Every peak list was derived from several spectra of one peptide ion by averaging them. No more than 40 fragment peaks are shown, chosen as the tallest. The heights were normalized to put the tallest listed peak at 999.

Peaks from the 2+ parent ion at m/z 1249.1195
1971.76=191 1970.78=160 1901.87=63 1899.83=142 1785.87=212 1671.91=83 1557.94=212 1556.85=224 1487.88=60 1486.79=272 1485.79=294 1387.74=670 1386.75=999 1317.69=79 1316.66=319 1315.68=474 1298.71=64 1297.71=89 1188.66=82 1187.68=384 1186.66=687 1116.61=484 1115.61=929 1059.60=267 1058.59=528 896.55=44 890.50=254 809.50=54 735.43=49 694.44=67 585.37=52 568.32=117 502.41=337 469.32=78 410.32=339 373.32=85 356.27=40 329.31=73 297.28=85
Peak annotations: [(373.32, "y3 +VVR"), (502.41, "y4 +E"), (890.50, "y7 +SWD"), (1058.59, "y9 +PA"), (1115.61, "y10 +G"), (1186.66, "y11 +A"), (1315.68, "y12 +E"), (1386.75, "y13 +A"), (1485.79, "y14 +V"), (1556.85, "y15 +A"), (1671.91, "y16 +D"), (1785.87, "y18 +GG"), (1899.83, "y19 +N"), (1970.78, "y20 +A"), (356.27, "y3-NH3"), (1297.71, "y12-H2O"), (410.32, "b4-H2O"), (694.44, "b7-H2O"), (809.50, "b9-NH3"), (1059.60, "y9 isotope"), (1116.61, "y10 isotope"), (1187.68, "y11 isotope"), (1316.66, "y12 isotope"), (1387.74, "y13 isotope"), (1486.79, "y14 isotope"), (1557.94, "y15 isotope"), (1971.76, "y20 isotope")]
Leading candidate: VLNTVANGGDAVAEAGPASWDEVVR, 99%
PTMs: none
Calculated mass: 2496.2245 Da
Intensity explained: 91%

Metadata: Sample from Zea mays. Frag. method: HCD. The fragment scans are low resolution (about ±0.5 m/z).